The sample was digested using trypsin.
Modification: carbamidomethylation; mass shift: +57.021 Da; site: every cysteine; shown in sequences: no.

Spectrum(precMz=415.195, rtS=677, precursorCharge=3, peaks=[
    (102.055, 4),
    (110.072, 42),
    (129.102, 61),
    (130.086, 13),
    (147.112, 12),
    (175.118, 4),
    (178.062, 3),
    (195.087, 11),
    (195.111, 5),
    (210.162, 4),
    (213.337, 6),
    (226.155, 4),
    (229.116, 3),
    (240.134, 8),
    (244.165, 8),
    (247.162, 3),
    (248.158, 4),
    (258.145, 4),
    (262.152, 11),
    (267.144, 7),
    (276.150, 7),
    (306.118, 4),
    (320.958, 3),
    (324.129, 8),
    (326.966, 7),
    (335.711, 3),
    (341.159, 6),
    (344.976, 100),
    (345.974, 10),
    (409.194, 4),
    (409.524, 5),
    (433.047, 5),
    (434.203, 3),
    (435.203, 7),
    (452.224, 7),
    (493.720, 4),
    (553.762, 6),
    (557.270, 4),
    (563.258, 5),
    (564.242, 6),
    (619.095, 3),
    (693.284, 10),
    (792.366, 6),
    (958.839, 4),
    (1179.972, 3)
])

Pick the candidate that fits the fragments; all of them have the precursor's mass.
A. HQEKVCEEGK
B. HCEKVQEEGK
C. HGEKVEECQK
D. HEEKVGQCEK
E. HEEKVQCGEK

Final answer: C, HGEKVEECQK. Matched b and y ions per candidate: 2 for A, 2 for B, 9 for C, 3 for D and 2 for E.

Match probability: 99%
Ions assigned: 147.112: y1 | 435.203: y3 | 564.242: y4 | 693.284: y5 | 553.762: y9²⁺ | 195.087: b2 | 324.129: b3 | 452.224: b4 | 276.150: b5²⁺ | 129.102: y1-H2O | 130.086: y1-NH3 | 258.145: y2-NH3 | 306.118: b3-H2O | 267.144: b5-H2O²⁺ | 409.194: precursor-H2O³⁺ | 409.524: precursor-NH3³⁺ | 102.055: imm. E | 110.072: imm. H